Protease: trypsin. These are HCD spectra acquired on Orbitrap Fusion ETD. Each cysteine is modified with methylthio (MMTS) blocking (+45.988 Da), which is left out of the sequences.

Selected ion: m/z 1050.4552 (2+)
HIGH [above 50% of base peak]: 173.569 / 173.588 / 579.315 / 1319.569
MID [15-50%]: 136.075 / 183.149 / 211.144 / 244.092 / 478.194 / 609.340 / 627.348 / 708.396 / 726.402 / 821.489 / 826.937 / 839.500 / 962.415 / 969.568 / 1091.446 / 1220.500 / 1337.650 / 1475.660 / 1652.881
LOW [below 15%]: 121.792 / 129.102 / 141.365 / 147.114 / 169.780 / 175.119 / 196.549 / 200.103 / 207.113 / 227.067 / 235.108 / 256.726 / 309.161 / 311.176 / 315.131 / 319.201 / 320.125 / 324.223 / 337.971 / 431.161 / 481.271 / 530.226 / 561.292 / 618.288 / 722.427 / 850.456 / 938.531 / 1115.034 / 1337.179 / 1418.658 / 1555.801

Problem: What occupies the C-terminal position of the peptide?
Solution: K = lysine.

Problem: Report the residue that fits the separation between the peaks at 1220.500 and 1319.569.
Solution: Gap: 99.069 | Match: valine (V) | Residue mass: 99.068

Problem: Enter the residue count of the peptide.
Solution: Number of residues: 18.

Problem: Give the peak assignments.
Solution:
147.114 y1 +K
319.201 y3 +TA
579.315 y5 +PY
962.415 y8 +SCF
1220.500 y10 +EE
1319.569 y11 +V
1475.660 y13 +GV
235.108 b2 +YA
478.194 b4 +QD
129.102 y1-H2O
207.113 a2
315.131 internal AQD
320.125 internal DFG
136.075 imm(Y)

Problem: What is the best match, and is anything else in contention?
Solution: YAQDFGVVEESCFPYTAK
Confidence in the match: 99%

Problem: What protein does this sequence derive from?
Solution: Dipeptidyl peptidase 1 (Ctsc, P97821), residues 309 to 326.

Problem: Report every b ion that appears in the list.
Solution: b2 and b4.